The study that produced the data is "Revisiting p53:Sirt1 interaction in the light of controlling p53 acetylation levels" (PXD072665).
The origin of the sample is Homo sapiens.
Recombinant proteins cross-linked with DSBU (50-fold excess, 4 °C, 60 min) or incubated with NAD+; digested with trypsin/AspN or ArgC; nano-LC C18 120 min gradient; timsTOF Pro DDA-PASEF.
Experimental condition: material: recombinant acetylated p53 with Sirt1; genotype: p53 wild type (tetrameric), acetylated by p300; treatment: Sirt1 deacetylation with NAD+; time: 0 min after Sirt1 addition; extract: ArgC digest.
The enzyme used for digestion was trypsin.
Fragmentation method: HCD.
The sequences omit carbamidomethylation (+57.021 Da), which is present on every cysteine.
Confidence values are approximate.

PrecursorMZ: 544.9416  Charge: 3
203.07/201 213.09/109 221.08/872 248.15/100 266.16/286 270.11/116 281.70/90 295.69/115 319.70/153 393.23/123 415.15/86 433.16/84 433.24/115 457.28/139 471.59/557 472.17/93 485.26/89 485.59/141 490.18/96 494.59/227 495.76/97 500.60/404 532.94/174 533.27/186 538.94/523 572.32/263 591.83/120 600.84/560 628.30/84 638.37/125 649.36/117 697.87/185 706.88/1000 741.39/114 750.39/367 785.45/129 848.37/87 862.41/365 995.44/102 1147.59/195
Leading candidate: HKKLMFKTEGPDSD
P(correct): 99%
Formula: C71H113N19O23S | Theoretical neutral mass: 1631.7977 Da | Intensity explained: 67% | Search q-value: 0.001 | Observed mass: 1631.803 Da
Interpreted peaks:
m/z 221.08: y2
m/z 433.16: y4
m/z 490.18: y5
m/z 848.37: y8
m/z 995.44: y9
m/z 266.16: b2
m/z 319.70: b5 2+
m/z 785.45: b6
m/z 393.23: b6 2+
m/z 457.28: b7 2+
m/z 572.32: b9 2+
m/z 600.84: b10 2+
m/z 649.36: b11 2+
m/z 706.88: b12 2+
m/z 750.39: b13 2+
m/z 203.07: y2-H2O
m/z 415.15: y4-H2O
m/z 472.17: y5-H2O
m/z 248.15: b2-H2O
m/z 591.83: b10-H2O 2+
m/z 697.87: b12-H2O 2+
m/z 741.39: b13-H2O 2+
m/z 538.94: prec-H2O 3+
m/z 213.09: int(PD)
m/z 270.11: int(GPD)